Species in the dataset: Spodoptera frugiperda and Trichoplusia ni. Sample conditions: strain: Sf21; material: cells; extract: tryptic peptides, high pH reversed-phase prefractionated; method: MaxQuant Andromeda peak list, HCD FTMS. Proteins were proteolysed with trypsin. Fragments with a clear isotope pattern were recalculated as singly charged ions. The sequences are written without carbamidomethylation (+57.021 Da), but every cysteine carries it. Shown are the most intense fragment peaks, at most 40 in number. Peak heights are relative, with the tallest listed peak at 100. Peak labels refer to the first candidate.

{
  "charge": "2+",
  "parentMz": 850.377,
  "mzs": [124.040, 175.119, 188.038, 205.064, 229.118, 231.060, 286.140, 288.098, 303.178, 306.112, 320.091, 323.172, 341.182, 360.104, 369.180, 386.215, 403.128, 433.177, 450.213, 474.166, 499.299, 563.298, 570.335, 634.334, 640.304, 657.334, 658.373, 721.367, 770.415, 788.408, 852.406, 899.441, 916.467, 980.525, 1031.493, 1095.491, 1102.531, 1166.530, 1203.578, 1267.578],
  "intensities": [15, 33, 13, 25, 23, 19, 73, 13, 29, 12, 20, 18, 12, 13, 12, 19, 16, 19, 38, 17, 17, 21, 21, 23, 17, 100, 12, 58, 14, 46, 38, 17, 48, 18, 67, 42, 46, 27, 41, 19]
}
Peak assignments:
ion	m/z
y1 +R	175.119
y2 +Q	303.178
y3 +M(+15.99)	450.213
y4 +L	563.298
y5 +A	634.334
y6 +S	721.367
y7 +M	852.406
y9 +DQ	1095.491
y10 +A	1166.530
y11 +T	1267.578
b2 +LD	229.118
b3 +G	286.140
b4 +M(+15.99)	433.177
y3-CH4SO	386.215
y4-CH4SO	499.299
y5-CH4SO	570.335
y7-CH4SO	788.408
y8-CH4SO	916.467
y9-CH4SO	1031.493
y10-CH4SO	1102.531
y11-CH4SO	1203.578
internal-GM(+15.99)T	306.112
internal-DGM(+15.99)	320.091
Best candidate: LDGM(+15.99)TADQMSALM(+15.99)QR
Confidence: 99%
Mods: oxidation on M4 and oxidation on M13
Intensity explained: 69%
Neutral mass: 1698.739 Da